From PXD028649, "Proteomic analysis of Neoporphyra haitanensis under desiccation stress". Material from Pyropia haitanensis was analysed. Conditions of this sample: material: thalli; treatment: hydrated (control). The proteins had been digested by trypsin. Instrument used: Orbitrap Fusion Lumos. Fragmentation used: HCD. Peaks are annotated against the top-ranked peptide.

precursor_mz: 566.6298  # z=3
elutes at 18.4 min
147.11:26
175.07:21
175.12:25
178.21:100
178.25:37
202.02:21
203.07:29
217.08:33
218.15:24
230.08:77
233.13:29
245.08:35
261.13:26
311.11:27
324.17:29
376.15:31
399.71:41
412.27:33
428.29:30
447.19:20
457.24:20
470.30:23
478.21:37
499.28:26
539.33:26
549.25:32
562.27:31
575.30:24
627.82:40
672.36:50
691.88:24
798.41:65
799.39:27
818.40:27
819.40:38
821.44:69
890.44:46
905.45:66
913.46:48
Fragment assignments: y1+ +K at 147.11, y3+ +HK at 412.27, y7+ at 798.41, y7++ at 399.71, y8+ +D at 913.46, y11++ +LDL at 627.82, y12++ +K at 691.88, y13+++ +L at 499.28, b2+ +SD at 203.07, b6+ at 672.36, y10-H2O++ at 562.27, b5-H2O+ at 539.33, a2+ at 175.07
Interpretation: SDLKLDLDGDDVHKK
Estimated probability: 99%
Other contenders: none in contention
Mods: none
Molecular formula: C72H120N20O27
Calculated monoisotopic mass: 1696.8632 Da
Precursor mass error: +2.6 ppm
Bond coverage: 8 of 14
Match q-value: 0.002
Protein match: Uncharacterized protein (I4F81_004902, A0ACC3BWU7)
Residues: 107-121
Order not fixed by the main ion series: S1-D2, L5-D6, G9-V12, H13-K14